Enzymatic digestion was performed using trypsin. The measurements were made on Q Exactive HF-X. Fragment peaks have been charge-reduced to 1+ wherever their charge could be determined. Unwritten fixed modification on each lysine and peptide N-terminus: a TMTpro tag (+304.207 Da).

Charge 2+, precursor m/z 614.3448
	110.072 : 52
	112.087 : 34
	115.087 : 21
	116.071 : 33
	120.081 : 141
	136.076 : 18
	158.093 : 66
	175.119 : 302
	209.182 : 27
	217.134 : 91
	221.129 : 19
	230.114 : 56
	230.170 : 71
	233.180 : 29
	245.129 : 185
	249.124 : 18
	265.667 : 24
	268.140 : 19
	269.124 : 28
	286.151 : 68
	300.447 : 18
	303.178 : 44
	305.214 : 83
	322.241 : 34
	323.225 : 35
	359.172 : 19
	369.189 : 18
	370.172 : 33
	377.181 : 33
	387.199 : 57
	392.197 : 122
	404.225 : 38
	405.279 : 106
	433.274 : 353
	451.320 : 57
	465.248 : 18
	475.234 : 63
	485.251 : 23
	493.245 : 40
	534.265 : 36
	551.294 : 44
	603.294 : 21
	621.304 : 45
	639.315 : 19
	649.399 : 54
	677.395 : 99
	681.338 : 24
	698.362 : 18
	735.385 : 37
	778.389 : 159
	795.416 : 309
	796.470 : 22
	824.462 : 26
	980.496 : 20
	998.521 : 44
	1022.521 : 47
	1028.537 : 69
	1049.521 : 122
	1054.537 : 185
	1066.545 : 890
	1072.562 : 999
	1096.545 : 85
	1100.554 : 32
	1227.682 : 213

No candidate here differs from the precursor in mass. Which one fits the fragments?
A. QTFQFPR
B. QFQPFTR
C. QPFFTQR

C: QPFFTQR. The b and y ions that match come to 3 for A, 3 for B and 9 for C.

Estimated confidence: 0.99
Assignments:
* 433.274 = b1
* 795.416 = y6
* 175.119 = y1
* 1227.682 = prec
* 778.389 = y6-NH3
* 120.081 = Imm-F
* 392.197 = internal-PFF
* 405.279 = a1
* 677.395 = b3
* 305.214 = cleaved tag
* 286.151 = y2-NH3
* 158.093 = y1-NH3
* 387.199 = y3-NH3
* 649.399 = a3
* 621.304 = internal-PFFTQ
* 303.178 = y2
* 551.294 = y4
* 493.245 = internal-PFFT
* 404.225 = y3
* 534.265 = y4-NH3
* 112.087 = Imm-R-NH3
* 377.181 = internal-FTQ
* 824.462 = b4
* 681.338 = y5-NH3
* 796.470 = a4
* 359.172 = internal-FTQ-H2O
* 698.362 = y5